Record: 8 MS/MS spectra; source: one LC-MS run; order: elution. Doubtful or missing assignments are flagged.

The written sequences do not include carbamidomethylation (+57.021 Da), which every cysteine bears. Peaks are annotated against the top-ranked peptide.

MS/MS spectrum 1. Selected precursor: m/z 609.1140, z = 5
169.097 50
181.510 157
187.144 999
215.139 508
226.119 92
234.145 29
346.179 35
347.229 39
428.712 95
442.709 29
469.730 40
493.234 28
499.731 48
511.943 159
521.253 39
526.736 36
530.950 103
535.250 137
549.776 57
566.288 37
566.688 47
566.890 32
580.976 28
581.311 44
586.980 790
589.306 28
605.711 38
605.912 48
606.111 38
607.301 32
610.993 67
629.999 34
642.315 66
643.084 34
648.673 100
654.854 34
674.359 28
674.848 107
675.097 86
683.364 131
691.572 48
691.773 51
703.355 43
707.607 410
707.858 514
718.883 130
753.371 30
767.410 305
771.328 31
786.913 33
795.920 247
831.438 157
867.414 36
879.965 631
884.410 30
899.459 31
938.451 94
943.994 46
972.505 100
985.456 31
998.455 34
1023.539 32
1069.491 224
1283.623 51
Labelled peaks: 234.145 = y2 +SK | 347.229 = y3 +L | 654.854 = y12++ | 683.364 = y13++ +G | 718.883 = y14++ +A | 767.410 = y15++ +P | 511.943 = y15+++ | 795.920 = y16++ +G | 530.950 = y16+++ | 831.438 = y17++ +A | 879.965 = y18++ +P | 586.980 = y18+++ | 943.994 = y20++ +GA | 972.505 = y21++ +G | 648.673 = y21+++ | 899.459 = y28+++ | 566.288 = y29^5 +M | 215.139 = b2 +TL | 346.179 = b3 +M | 985.456 = b9 | 493.234 = b9++ | 549.776 = b10++ +L | 1283.623 = b13 +GGA | 642.315 = b13++ | 674.848 = y13-NH3++ | 786.913 = y16-H2O++ | 187.144 = a2 | 605.711 = parent-NH3^5 | 169.097 = internal AP | 226.119 = internal GAP | 605.912 = parent-NH3^5 M+1 | 606.111 = parent-NH3^5 M+2
First choice: TLMGAIHM(ox)NLGGAPAGPAGTGKTETTKDLSK
Certainty: 0.85
Competing matches: none in contention

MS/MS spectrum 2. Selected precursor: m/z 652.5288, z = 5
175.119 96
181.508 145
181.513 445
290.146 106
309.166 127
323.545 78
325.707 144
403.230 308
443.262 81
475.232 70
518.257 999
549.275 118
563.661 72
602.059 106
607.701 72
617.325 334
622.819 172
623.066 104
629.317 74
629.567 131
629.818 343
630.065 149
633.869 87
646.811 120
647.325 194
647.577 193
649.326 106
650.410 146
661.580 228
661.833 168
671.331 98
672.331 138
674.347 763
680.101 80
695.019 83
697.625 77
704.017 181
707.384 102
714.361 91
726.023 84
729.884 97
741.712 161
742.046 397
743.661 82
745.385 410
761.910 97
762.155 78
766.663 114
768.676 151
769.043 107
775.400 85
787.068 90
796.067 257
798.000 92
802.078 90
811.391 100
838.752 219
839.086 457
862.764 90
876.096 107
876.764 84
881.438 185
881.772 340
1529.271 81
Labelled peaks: 175.119 = y1 +R | 290.146 = y2 +D | 403.230 = y3 +L | 518.257 = y4 +D | 617.325 = y5 +V | 309.166 = y5++ | 674.347 = y6 +G | 745.385 = y7 +A | 646.811 = b11++ | 704.017 = b18+++ | 741.712 = b19+++ +L | 796.067 = b20+++ +Y | 838.752 = b21+++ +Q | 881.438 = b23+++ +AG | 742.046 = b19+++ M+1 | 839.086 = b21+++ M+1 | 881.772 = b23+++ M+1
First choice: LPHLAM(ox)VTEHM(ox)PFSLHHVLYQAGVDLDR
Certainty: 0.90
Competing matches: none in contention

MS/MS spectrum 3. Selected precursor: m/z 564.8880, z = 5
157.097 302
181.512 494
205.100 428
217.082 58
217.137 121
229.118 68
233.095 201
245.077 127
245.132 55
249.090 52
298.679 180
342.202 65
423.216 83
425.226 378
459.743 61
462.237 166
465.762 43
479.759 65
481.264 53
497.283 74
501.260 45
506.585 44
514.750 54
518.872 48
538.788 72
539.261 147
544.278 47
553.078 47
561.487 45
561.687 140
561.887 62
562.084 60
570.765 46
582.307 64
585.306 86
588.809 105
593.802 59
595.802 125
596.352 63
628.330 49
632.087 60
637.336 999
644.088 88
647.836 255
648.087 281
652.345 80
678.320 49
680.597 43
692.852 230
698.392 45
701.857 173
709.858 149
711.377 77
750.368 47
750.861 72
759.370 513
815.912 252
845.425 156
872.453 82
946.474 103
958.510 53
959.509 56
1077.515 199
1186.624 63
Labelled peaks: 497.283 = y4 | 596.352 = y5 +V | 298.679 = y5++ | 711.377 = y6 +D | 481.264 = y8++ +HL | 588.809 = y10++ +TN | 637.336 = y11++ +P | 425.226 = y11+++ | 701.857 = y12++ +E | 759.370 = y13++ +D | 506.585 = y13+++ | 815.912 = y14++ +L | 544.278 = y14+++ | 872.453 = y15++ +L | 233.095 = b2 +TM | 946.474 = b8 | 1077.515 = b9 +M | 539.261 = b9++ | 595.802 = b10++ +L | 652.345 = b11++ +L | 709.858 = b12++ +D | 628.330 = y11-H2O++ | 692.852 = y12-H2O++ | 750.368 = y13-H2O++ | 750.861 = y13-NH3++ | 205.100 = a2 | 561.487 = parent-NH3^5 | 217.082 = internal DE-CO | 217.137 = internal ML-CO | 229.118 = internal DI | 245.077 = internal DE | 245.132 = internal ML | 342.202 = internal LLD | 678.320 = internal PTNHLD | 561.687 = parent-NH3^5 M+1 | 561.887 = parent-NH3^5 M+2 | 562.084 = parent-NH3^5 M+3
First choice: TMLM(ox)KPDIMLLDEPTNHLDVHNVK
Certainty: 0.75
Competing matches: TM(ox)LMKPDIMLLDEPTNHLDVHNVK (0.15); TMLMKPDIM(ox)LLDEPTNHLDVHNVK (0.05)
Too few site-determining ions to place the modification firmly.

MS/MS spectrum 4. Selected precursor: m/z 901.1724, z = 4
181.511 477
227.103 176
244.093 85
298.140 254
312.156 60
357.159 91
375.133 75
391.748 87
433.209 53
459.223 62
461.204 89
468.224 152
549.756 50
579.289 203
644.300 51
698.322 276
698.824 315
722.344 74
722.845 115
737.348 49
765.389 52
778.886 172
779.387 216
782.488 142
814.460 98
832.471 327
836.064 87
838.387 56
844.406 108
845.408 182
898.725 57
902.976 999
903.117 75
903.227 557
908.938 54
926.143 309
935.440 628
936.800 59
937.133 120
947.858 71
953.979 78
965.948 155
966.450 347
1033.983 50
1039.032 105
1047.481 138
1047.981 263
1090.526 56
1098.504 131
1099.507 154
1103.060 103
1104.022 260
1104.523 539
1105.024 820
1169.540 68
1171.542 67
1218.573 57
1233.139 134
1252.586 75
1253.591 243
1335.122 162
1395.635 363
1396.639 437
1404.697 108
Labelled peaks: 579.289 = y5 | 838.387 = y7 +MQ | 935.440 = y8 +P | 468.224 = y8++ | 1098.504 = y9 +Y | 549.756 = y9++ | 1169.540 = y10 +A | 1395.635 = y12 +PE | 698.322 = y12++ | 722.344 = b14++ | 778.886 = b15++ +L | 844.406 = b16++ +M | 965.948 = b18++ +QD | 644.300 = b18+++ | 1047.481 = b19++ +Y | 1104.022 = b20++ +L | 1252.586 = b23++ +PEA | 459.223 = y8-H2O++ | 1099.507 = y19-H2O++ | 298.140 = internal PEA | 357.159 = internal PMQ | 375.133 = internal MQD | 461.204 = internal PEAY | 698.824 = y12++ M+1 | 722.845 = b14++ M+1 | 779.387 = b15++ M+1 | 966.450 = b18++ M+1 | 1047.981 = b19++ M+1 | 1104.523 = b20++ M+1 | 1105.024 = b20++ M+2 | 1396.639 = y12 M+1
First choice: RGVPPNHMVEGPDGLMQDYLPEAYPMQPYGSR
Certainty: 0.90
Competing matches: none in contention

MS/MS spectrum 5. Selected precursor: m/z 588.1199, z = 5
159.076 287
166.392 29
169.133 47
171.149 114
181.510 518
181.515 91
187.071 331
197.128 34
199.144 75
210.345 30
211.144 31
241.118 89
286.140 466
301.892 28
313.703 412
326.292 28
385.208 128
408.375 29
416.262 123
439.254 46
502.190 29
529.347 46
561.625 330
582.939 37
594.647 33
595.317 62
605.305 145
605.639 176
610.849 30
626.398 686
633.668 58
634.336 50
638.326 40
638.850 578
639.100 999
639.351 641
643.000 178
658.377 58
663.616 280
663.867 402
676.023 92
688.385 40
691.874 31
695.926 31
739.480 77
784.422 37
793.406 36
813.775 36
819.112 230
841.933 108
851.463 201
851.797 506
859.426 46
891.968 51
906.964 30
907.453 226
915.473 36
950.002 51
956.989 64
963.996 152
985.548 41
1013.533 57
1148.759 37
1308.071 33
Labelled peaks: 416.262 = y3 +LQR | 529.347 = y4 +I | 626.398 = y5 +P | 313.703 = y5++ | 739.480 = y6 +L | 985.548 = y8 +DM | 819.112 = y21+++ | 851.463 = y22+++ +P | 187.071 = b2 +DA | 286.140 = b3 +V | 385.208 = b4 +V | 159.076 = a2 | 851.797 = y22+++ M+1
First choice: DAVVPPLAIRPARVEDHDDMLPILQR
Certainty: 0.90
Competing matches: none in contention

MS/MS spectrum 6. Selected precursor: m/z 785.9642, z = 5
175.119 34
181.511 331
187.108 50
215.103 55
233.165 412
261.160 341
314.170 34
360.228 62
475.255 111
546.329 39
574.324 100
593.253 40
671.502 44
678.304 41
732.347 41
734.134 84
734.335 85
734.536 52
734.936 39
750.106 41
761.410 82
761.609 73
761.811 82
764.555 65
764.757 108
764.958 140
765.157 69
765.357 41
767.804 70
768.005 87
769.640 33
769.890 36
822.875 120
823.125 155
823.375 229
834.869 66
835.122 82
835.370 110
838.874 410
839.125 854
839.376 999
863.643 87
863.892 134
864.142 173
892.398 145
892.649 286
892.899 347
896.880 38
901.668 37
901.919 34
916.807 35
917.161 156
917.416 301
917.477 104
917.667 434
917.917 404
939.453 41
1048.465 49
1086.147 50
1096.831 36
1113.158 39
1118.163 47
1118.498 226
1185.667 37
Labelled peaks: 175.119 = y1 +R | 678.304 = y6 | 1118.163 = y28+++ | 261.160 = b2 +FL | 360.228 = b3 +V | 475.255 = b4 +D | 574.324 = b5 +V | 593.253 = y10-NH3++ | 233.165 = a2 | 546.329 = a5
First choice: FLVDVPNM(ox)EEVVRENIAYHM(ox)AYAHQCVSEASER
Certainty: 0.60
Competing matches: none in contention

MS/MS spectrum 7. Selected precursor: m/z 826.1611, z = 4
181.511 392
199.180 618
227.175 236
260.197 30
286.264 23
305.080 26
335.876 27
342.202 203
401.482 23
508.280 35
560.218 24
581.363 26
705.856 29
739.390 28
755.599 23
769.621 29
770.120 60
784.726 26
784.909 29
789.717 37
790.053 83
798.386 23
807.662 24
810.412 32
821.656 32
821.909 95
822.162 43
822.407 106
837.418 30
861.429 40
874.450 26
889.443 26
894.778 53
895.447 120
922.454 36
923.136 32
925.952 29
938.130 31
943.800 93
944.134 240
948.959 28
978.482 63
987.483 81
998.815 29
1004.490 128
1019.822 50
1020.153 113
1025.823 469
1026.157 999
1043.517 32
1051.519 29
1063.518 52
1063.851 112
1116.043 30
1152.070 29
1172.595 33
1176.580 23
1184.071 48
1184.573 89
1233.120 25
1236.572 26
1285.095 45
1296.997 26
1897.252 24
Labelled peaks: 260.197 = y2 +LK | 508.280 = y4 +TM(ox) | 922.454 = y8 | 1172.595 = y10 +HI | 705.856 = y12++ +HT | 1051.519 = y18++ | 1184.071 = y20++ +HQ | 789.717 = y20+++ | 894.778 = y23+++ +TTI | 943.800 = y24+++ +F | 987.483 = y25+++ +M | 1025.823 = y26+++ +D | 769.621 = y26++++ | 1063.518 = y27+++ +I | 227.175 = b2 +LI | 342.202 = b3 +D | 822.407 = b7 | 925.952 = y16-NH3++ | 1152.070 = y20-CH4SO++ | 199.180 = a2 | 821.656 = parent-H2O++++ | 821.909 = parent-NH3++++ | 790.053 = y20+++ M+1 | 822.162 = parent-NH3++++ M+1 | 944.134 = y24+++ M+1 | 1026.157 = y26+++ M+1 | 1063.851 = y27+++ M+1 | 1184.573 = y20++ M+1
First choice: LIDMFTTIHQFSSLEQHTHIEGLDTM(ox)LK
Certainty: 0.90
Competing matches: none in contention

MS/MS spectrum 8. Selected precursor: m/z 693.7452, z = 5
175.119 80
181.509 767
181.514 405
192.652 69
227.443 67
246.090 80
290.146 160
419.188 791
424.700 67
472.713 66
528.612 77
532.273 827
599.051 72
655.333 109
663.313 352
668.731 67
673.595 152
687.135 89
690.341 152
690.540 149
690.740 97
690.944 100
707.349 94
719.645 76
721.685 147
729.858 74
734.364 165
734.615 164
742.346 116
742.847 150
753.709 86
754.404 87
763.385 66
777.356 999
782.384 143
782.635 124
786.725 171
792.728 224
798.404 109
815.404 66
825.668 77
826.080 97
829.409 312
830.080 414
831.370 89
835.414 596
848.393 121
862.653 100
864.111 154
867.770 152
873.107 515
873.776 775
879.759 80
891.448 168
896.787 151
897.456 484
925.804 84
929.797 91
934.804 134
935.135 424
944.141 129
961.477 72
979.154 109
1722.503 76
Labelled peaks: 175.119 = y1 +R | 290.146 = y2 +D | 419.188 = y3 +E | 532.273 = y4 +L | 663.313 = y5 +M | 777.356 = y6 +N | 848.393 = y7 +A | 424.700 = y7++ | 961.477 = y8 +L | 742.346 = b14++ | 792.728 = b22+++ | 835.414 = b23+++ +Q | 873.107 = b24+++ +L | 896.787 = b25+++ +A | 934.804 = b26+++ +N | 831.370 = y7-NH3 | 690.341 = parent-NH3^5 | 246.090 = internal NM | 690.540 = parent-NH3^5 M+1 | 690.740 = parent-NH3^5 M+2 | 690.944 = parent-NH3^5 M+3 | 742.847 = b14++ M+1 | 935.135 = b26+++ M+1
First choice: ATLADHEQM(ox)LGGKDPLMVHTLTQLANMLEDR
Certainty: 0.80
Competing matches: ATLADHEQMLGGKDPLM(ox)VHTLTQLANMLEDR (0.05)
Too few site-determining ions to place the modification firmly.

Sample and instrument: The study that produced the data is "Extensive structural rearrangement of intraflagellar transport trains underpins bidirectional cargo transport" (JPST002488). Species of origin: Chlamydomonas reinhardtii. The study determines the structure of retrograde intraflagellar transport trains in Chlamydomonas cilia using cryo-electron tomography and in situ cross-linking mass spectrometry. Cilia from a temperature-sensitive dynein-2 mutant, shifted to the restrictive temperature to enrich retrograde trains, were cross-linked with DSSO during deciliation. Size-exclusion fractions of the digest were analysed by LC-MS in two independent preparations. Sample conditions: strain: CC-4422 (dhc1b-3, mt+); genotype: dhc1b-3 temperature-sensitive dynein-2 heavy chain mutant; material: cilia; treatment: 34 °C for 10 hours, in situ DSSO cross-linking; medium: Tris-acetate-phosphate (TAP); extract: DSSO cross-linked peptides, size exclusion chromatography fraction; fraction: SEC A4. Proteins were digested with trypsin. Recorded on Orbitrap Eclipse.